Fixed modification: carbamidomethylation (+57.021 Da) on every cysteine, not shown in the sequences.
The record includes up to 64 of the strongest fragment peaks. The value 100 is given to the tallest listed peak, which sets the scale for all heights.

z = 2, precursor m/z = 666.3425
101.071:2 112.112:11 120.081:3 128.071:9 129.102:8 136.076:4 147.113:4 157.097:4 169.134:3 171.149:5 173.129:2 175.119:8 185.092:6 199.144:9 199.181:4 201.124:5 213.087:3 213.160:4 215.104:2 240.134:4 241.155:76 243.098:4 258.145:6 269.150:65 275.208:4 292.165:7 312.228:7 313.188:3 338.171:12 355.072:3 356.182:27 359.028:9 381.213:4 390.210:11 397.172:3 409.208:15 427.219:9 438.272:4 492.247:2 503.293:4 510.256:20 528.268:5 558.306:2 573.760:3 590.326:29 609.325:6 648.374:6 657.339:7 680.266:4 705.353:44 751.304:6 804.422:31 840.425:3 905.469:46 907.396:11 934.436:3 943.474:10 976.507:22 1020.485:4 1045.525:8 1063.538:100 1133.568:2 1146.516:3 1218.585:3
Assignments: a1 = 112.112 | TV-CO internal = 173.129 | y1 = 175.119 | TV internal = 201.124 | VD internal = 215.104 | SLG-H2O internal = 240.134 | a2 = 241.155 | SLG internal = 258.145 | b2 = 269.150 | b3-H2O = 338.171 | b3 = 356.182 | y4 = 390.210 | b4-H2O = 409.208 | b4 = 427.219 | y5 = 503.293 | b5-H2O = 510.256 | b5 = 528.268 | y6 = 590.326 | b6-H2O = 609.325 | prec-H2O++ = 657.339 | y7 = 705.353 | y8 = 804.422 | y9 = 905.469 | y10 = 976.507 | y11-H2O = 1045.525 | y11 = 1063.538
Suggested sequence: [Delta:H(2)C(2)]-LESATVDSLGSAR, 0.75; another sequence or form, 0.25
Measured neutral mass: 1330.670 Da

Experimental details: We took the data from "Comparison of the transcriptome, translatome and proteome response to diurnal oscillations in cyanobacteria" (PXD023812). The biological material was derived from Synechocystis sp. PCC 6803 substr. GT-I. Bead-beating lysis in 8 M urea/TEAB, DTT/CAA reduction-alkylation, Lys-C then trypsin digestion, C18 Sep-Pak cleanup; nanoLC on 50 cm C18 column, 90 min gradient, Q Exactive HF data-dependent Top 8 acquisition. Sample details: strain: PCC 6803 substrain GT-I; material: cells; medium: BG-11; setting: turbidostat photobioreactor, artificial day-night light regime, 7% CO2. The peptides come from proteins digested with trypsin. Spectra were acquired by HCD fragmentation; the instrument was Q Exactive HF.